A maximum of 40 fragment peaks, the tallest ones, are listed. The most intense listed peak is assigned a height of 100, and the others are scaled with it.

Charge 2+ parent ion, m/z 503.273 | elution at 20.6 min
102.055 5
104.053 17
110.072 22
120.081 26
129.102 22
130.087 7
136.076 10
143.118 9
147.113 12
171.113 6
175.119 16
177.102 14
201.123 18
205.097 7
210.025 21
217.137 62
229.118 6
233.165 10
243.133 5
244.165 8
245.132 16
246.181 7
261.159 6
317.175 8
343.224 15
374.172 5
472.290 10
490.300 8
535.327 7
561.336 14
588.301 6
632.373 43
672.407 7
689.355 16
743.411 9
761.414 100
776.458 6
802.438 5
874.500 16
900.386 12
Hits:
1. MLEAATTIR [0.99]
Modified residues: none
Formula: C42H76N12O14S
Intensity explained: 53%
Bond coverage: 6 of 8
Protein: Vinculin (ACA1_232820, L8H0Z3)
Stretches of unproven order: T6-I8
Peak annotations:
175.119: y1
490.300: y4
561.336: y5
632.373: y6
761.414: y7
874.500: y8
245.132: b2
374.172: b3
472.290: y4-H2O
743.411: y7-H2O
217.137: a2
243.133: internal LE
102.055: immonium E
104.053: immonium M

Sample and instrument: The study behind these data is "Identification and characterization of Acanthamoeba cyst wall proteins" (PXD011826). Sample from Acanthamoeba castellanii str. Neff. Sample details: strain: Neff; material: purified mature cyst walls. Peptides were produced with trypsin as the protease.